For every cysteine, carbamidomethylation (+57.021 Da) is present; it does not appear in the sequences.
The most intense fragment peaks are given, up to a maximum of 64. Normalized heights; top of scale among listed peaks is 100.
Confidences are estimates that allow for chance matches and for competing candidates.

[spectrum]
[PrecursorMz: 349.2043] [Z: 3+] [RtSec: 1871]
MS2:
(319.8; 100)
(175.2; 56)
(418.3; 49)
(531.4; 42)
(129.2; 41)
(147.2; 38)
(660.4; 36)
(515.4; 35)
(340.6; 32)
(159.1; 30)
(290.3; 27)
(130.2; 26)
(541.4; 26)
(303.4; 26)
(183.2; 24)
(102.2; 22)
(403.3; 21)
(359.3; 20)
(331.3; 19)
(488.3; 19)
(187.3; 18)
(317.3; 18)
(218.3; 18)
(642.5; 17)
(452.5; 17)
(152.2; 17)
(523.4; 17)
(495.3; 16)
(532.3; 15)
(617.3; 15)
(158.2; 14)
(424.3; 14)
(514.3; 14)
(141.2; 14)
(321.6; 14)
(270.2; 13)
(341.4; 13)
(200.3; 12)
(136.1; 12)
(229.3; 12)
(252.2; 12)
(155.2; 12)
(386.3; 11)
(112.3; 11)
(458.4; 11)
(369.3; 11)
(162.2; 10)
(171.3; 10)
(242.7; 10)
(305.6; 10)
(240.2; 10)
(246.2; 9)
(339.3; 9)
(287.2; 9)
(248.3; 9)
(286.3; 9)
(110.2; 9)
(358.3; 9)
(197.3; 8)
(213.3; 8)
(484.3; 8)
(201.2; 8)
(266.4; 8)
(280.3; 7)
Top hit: KASVEIDRK
P(correct): 0.99
Molecular formula: C44H80N14O15
Bonds covered: 7 of 8
Residues whose order the peaks leave open: K1-A2
Peak labels: {"y(1)-H2O+": 129.2, "y(1)+": 147.2, "b(2)-NH3+": 183.2, "b(2)+": 200.3, "y(4)++": 266.4, "b(3)-NH3+": 270.2, "y(2)-NH3+": 286.3, "b(3)+": 287.2, "y(2)+": 303.4, "b(4)+": 386.3, "y(3)+": 418.3, "b(5)+": 515.4, "y(4)+": 531.4, "y(4)+ isotope": 532.3, "y(5)+": 660.4}

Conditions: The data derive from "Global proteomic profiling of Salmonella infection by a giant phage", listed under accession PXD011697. Material from Salmonella phage SPN3US was analysed. Conditions of this sample: material: cells; medium: M9CA medium with glucose. Digested with trypsin. The mass spectrometer used for acquisition was Orbitrap Fusion Lumos. Fragment tolerance: 0.5 m/z.